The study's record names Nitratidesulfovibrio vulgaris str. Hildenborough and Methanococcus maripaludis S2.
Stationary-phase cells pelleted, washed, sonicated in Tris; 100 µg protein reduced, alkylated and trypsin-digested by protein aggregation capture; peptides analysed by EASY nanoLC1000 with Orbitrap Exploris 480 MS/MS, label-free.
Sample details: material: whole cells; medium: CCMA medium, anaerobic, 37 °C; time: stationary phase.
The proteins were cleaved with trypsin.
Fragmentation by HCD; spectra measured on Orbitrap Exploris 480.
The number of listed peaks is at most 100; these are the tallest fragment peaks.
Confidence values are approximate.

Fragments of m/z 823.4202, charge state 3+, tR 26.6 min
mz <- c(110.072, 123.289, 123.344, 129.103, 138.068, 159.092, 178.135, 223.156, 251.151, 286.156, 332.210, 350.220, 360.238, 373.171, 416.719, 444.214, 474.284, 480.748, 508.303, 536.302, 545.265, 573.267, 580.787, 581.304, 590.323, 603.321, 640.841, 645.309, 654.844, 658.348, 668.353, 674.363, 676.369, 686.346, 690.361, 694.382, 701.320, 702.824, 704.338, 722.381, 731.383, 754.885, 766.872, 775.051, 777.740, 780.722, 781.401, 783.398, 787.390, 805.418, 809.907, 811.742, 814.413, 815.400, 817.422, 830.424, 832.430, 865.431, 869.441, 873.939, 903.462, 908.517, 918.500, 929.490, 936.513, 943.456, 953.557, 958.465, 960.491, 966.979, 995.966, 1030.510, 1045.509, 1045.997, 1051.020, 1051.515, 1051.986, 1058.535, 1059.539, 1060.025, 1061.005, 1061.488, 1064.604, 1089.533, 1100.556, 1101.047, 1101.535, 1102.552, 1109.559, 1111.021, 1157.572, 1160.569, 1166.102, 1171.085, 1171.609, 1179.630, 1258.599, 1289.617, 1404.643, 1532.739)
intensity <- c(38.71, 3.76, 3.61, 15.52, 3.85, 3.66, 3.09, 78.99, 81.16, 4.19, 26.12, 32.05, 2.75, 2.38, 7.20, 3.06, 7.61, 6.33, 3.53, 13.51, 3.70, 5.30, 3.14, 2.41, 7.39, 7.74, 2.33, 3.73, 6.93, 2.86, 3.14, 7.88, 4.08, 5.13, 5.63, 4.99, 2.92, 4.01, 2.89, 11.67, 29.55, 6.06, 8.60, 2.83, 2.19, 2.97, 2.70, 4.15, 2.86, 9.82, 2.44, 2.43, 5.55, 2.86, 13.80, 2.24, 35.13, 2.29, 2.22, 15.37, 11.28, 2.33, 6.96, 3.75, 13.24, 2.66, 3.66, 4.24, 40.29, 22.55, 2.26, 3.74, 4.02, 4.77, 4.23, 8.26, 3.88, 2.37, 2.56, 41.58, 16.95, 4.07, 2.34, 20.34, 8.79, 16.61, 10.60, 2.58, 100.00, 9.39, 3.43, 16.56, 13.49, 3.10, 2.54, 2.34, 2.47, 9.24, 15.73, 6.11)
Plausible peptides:
  HIVWWTLKDEAEGATGAENGRK (almost certain)
Mods: none
Formula: C109H166N32O34
Theoretical neutral mass: 2467.2244 Da
Precursor mass error: +5.8 ppm
Explained intensity: 87%
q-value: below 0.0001
Observed mass: 2467.239 Da
Residues the ladder does not order: T6-L7, G20-K22
Peak identities: {"y3": 360.238, "y4": 474.284, "y5": 603.321, "y6": 674.363, "y7": 731.383, "y8": 832.430, "y8++": 416.719, "y9": 903.462, "y10": 960.491, "y10++": 480.748, "y11": 1089.533, "y11++": 545.265, "y12": 1160.569, "y12++": 580.787, "y13": 1289.617, "y13++": 645.309, "y14": 1404.643, "y14++": 702.824, "y15": 1532.739, "y15++": 766.872, "y17++": 873.939, "y18++": 966.979, "y19++": 1060.025, "y20++": 1109.559, "y21++": 1166.102, "b2": 251.151, "b3": 350.220, "b4": 536.302, "b5": 722.381, "b7": 936.513, "b8": 1064.604, "b9": 1179.630, "b9++": 590.323, "b10++": 654.844, "b11++": 690.361, "b12++": 754.885, "b13++": 783.398, "b15++": 869.441, "y1-H2O": 129.103, "y8-H2O": 814.413, "y8-NH3": 815.400, "y10-NH3": 943.456, "y17-NH3++": 865.431, "y18-NH3++": 958.465, "y19-H2O++": 1051.020, "y19-NH3++": 1051.515, "y20-H2O++": 1100.556, "y20-NH3++": 1101.047, "y21-NH3++": 1157.572, "b3-H2O": 332.210, "b6-H2O": 805.418, "b7-H2O": 918.500, "b14-H2O++": 809.907, "b19-H2O++": 1045.997, "a2": 223.156, "a4": 508.303, "a5": 694.382, "a7": 908.517, "precursor-H2O+++": 817.422, "internal-VW": 286.156, "internal-WW": 373.171, "internal-KDEA": 444.214, "imm(H)": 110.072, "imm(W)": 159.092}